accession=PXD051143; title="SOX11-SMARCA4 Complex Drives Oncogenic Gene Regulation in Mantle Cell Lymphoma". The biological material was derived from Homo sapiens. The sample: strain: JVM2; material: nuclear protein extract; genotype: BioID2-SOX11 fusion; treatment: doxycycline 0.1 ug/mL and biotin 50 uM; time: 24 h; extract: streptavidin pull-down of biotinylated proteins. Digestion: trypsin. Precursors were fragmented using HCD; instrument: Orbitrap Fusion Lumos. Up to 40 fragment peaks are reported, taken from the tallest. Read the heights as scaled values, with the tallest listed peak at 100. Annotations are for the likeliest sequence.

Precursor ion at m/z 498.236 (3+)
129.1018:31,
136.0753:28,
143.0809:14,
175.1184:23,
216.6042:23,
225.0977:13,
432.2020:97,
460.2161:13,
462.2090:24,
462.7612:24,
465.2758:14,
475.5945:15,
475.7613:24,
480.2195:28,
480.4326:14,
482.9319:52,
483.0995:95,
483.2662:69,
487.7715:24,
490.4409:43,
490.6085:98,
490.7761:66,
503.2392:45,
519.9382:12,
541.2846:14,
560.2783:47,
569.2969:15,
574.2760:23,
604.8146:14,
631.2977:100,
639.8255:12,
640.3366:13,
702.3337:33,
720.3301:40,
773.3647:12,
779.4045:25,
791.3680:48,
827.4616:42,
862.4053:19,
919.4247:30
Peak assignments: 175.1184 y1, 432.2020 y3, 216.6042 y3^2+, 503.2392 y4, 574.2760 y5, 631.2977 y6, 702.3337 y7, 773.3647 y8, 720.3301 b6, 791.3680 b7, 862.4053 b8, 919.4247 b9, 460.2161 b9^2+
Ranked matches:
* TGRFEEAAGAAPC(cam)R (almost certain, 99%)
Mods: carbamidomethylation on C13 | Chemical formula: C61H97N21O21S | Monoisotopic mass: 1491.6889 Da | Bonds covered: 7 of 13 | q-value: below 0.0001 | Source protein: Transducin beta-like protein 2 (TBL2, Q9Y4P3)